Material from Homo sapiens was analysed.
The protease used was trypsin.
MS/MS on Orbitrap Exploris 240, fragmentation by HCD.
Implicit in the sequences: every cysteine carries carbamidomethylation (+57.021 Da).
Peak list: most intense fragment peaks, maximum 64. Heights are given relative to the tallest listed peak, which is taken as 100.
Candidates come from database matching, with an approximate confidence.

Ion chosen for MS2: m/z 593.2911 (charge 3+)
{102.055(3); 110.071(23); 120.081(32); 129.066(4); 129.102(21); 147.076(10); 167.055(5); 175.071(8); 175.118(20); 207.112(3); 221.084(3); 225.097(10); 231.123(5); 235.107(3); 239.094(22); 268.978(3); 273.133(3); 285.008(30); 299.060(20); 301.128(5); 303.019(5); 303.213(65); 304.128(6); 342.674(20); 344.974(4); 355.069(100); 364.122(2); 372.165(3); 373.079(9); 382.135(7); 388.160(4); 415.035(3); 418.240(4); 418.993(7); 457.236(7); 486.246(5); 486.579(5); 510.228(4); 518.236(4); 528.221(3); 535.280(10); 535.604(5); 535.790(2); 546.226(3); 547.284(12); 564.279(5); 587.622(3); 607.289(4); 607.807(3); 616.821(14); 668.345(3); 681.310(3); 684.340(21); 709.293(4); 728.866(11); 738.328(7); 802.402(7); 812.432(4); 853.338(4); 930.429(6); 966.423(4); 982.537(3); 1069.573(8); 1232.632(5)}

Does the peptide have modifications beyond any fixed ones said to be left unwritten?
No modifications to list.

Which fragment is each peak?
175.12 is y1, 303.21 is y2, 418.24 is y3, 547.28 is y4, 684.34 is y5, 342.67 is y5(2+), 812.43 is y6, 982.54 is y8, 1069.57 is y9, 1232.63 is y10, 616.82 is y10(2+), 728.87 is y12(2+), 486.25 is y12(3+), 802.40 is y13(2+), 564.28 is y14(3+), 175.07 is b2, 546.23 is b5, 709.29 is b6, 853.34 is b8, 966.42 is b9, 738.33 is b13(2+), 304.13 is b3-H2O, 528.22 is b5-H2O, 607.29 is b11-H2O(2+), 147.08 is a2, 518.24 is a5, 207.11 is int. SF-CO, 225.10 is int. SH, 235.11 is int. SF, 273.13 is int. HY-CO, 301.13 is int. HY, 364.12 is int. HED-H2O, 372.17 is int. FSH, 382.14 is int. HED, 388.16 is int. SHY, 510.23 is int. KHED, 102.06 is imm(E), 110.07 is imm(H), 120.08 is imm(F), 486.58 is y12(3+) iso1

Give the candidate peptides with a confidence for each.
SSFSHYSGLKHEDKR
P(correct): 0.99
Next best: none